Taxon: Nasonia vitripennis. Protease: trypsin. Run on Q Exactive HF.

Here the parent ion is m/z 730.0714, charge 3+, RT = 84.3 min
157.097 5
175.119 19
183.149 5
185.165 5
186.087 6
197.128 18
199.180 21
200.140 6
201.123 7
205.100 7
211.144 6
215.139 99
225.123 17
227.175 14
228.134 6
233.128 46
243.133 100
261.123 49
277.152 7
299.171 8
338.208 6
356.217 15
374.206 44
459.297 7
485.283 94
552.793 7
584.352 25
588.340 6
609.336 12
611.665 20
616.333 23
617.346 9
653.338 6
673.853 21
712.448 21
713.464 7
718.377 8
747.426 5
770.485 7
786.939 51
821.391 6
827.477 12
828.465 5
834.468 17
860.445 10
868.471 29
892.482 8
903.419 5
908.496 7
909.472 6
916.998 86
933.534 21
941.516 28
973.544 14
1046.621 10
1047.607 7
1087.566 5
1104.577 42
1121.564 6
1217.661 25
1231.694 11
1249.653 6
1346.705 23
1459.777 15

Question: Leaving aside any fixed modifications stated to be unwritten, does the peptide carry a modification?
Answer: No modification to report.

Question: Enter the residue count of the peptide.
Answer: The peptide has 18 residues.

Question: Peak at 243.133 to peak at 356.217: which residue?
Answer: The residue mass of leucine or isoleucine (L/I) is 113.084, which matches the gap of 113.084.

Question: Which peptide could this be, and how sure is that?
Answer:
1. ELLPYLLELYNDKVPNVR: confident, 99%

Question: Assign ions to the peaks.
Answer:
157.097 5 none
175.119 19 y1
183.149 5 int(LP-CO)
185.165 5 none
186.087 6 none
197.128 18 int(VP)
199.180 21 none
200.140 6 none
201.123 7 none
205.100 7 none
211.144 6 int(LP)
215.139 99 a2
225.123 17 b2-H2O
227.175 14 none
228.134 6 none
233.128 46 int(PY-CO)
243.133 100 b2
261.123 49 int(PY)
277.152 7 int(YL)
299.171 8 none
338.208 6 b3-H2O
356.217 15 b3
374.206 44 int(LPY)
459.297 7 none
485.283 94 y4
552.793 7 y9^2
584.352 25 y5
588.340 6 a5
609.336 12 y10^2
611.665 20 y15^3
616.333 23 b5
617.346 9 none
653.338 6 none
673.853 21 y11^2
712.448 21 y6
713.464 7 none
718.377 8 none
747.426 5 none
770.485 7 none
786.939 51 y13^2
821.391 6 none
827.477 12 y7
828.465 5 none
834.468 17 none
860.445 10 none
868.471 29 y14^2
892.482 8 b15-NH3^2
903.419 5 none
908.496 7 none
909.472 6 none
916.998 86 y15^2
933.534 21 none
941.516 28 y8
973.544 14 y16^2
1046.621 10 none
1047.607 7 none
1087.566 5 none
1104.577 42 y9
1121.564 6 none
1217.661 25 y10
1231.694 11 none
1249.653 6 none
1346.705 23 y11
1459.777 15 y12
Probably mixed in: LIGQIVSSITASLR/2 at m/z 729.44, with b2 227.18, y8 834.47, y9 933.53, y10 1046.62, y12 1231.69